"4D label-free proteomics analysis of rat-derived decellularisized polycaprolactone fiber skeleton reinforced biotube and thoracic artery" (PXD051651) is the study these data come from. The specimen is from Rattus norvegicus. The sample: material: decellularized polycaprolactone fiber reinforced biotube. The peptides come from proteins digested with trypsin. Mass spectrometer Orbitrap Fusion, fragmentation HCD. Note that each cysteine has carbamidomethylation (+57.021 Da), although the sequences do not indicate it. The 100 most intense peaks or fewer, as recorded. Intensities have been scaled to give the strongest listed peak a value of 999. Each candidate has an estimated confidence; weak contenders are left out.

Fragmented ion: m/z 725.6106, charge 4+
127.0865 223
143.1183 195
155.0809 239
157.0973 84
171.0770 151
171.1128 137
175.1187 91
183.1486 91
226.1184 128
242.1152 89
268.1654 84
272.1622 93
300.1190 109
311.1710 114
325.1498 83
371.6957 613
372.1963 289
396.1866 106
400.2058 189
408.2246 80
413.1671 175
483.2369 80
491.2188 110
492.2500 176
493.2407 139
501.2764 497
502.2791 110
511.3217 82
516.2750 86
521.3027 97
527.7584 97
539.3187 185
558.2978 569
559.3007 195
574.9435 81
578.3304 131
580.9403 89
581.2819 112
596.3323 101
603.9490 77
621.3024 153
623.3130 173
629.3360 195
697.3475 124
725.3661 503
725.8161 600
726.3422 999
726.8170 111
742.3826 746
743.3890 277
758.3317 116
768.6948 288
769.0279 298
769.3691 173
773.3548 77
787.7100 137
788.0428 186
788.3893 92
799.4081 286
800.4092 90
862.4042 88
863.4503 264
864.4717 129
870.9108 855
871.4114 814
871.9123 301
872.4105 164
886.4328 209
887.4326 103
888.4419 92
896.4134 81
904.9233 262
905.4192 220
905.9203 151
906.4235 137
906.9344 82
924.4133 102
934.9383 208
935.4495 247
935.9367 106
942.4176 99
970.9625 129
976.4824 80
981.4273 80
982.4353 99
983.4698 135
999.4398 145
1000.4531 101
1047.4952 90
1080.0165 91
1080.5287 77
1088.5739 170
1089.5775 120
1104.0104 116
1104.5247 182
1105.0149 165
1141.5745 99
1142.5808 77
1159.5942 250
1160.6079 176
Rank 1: GLTGPIGPP(+15.99)GPAGAP(+15.99)GDKGETGPSGP(+15.99)AGPTGAR
Confidence: moderate
Precursor neutral mass: 2898.413 Da
Peak labels: [(175.1187, "y1"), (501.2764, "y5"), (558.2978, "y6"), (629.3360, "y7"), (742.3826, "y8"), (371.6957, "y8++"), (799.4081, "y9"), (400.2058, "y9++"), (886.4328, "y10"), (492.2500, "y11++"), (1141.5745, "y13"), (870.9108, "y19++"), (580.9403, "y19+++"), (934.9383, "y21++"), (1047.4952, "y24++"), (1104.0104, "y25++"), (768.6948, "y26+++"), (787.7100, "y27+++"), (171.1128, "b2"), (272.1622, "b3"), (539.3187, "b6"), (596.3323, "b7"), (863.4503, "b10"), (1088.5739, "b13"), (1159.5942, "b14"), (483.2369, "y11-H2O++"), (862.4042, "y19-NH3++"), (311.1710, "b4-H2O"), (408.2246, "b5-H2O"), (521.3027, "b6-H2O"), (578.3304, "b7-H2O"), (143.1183, "a2"), (511.3217, "a6"), (127.0865, "int. GP-CO"), (155.0809, "int. GP"), (171.0770, "int. P(+15.99)G"), (226.1184, "int. GPA"), (242.1152, "int. GAP(+15.99)"), (268.1654, "int. GPI"), (325.1498, "int. GPP(+15.99)G"), (396.1866, "int. P(+15.99)GPAG"), (493.2407, "int. PP(+15.99)GPAG"), (372.1963, "y8++ 13C"), (502.2791, "y5 13C"), (559.3007, "y6 13C"), (743.3890, "y8 13C"), (769.0279, "y26+++ 13C"), (769.3691, "y26+++ 13C2"), (788.0428, "y27+++ 13C"), (800.4092, "y9 13C"), (871.4114, "y19++ 13C"), (871.9123, "y19++ 13C2"), (872.4105, "y19++ 13C3"), (887.4326, "y10 13C"), (888.4419, "y10 13C2"), (1089.5775, "b13 13C"), (1142.5808, "y13 13C")]